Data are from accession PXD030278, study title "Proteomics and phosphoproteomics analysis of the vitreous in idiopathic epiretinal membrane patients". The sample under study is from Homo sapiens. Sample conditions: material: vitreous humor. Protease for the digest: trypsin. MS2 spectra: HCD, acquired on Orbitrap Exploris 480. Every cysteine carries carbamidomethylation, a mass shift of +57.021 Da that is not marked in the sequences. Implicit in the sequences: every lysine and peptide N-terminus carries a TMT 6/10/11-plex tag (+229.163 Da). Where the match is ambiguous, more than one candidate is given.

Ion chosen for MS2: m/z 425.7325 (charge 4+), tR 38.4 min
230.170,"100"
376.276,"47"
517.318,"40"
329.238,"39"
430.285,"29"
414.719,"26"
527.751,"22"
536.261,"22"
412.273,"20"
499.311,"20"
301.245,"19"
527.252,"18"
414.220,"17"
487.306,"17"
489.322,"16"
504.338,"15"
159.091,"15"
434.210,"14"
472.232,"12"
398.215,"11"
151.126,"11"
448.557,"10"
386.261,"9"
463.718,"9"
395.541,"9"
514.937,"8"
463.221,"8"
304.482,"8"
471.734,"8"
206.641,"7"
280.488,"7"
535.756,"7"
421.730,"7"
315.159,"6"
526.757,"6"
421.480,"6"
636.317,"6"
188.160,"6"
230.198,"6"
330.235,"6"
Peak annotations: 376.28 (y1+ +K), 504.34 (y2+ +Q), 471.73 (y5++ +D(ca)WV), 535.76 (y6++ +Q), 329.24 (b1+ +V), 430.29 (b2+ +T), 517.32 (b3+ +S), 487.31 (y2-NH3+), 463.22 (y5-NH3++), 526.76 (y6-H2O++), 527.25 (y6-NH3++), 412.27 (b2-H2O+), 499.31 (b3-H2O+), 301.25 (a1+), 489.32 (a3+), 421.48 (precursor-NH3++++), 159.09 (imm. W), 230.17 (tag ion), 421.73 (precursor-NH3++++ iso1), 527.75 (y6-NH3++ iso1)
Suggested sequence: VTSIQDWVQK, carrying a calcium ion in place of two protons (+37.947 Da) at an undetermined site (0.90)
Observed mass: 1698.901 Da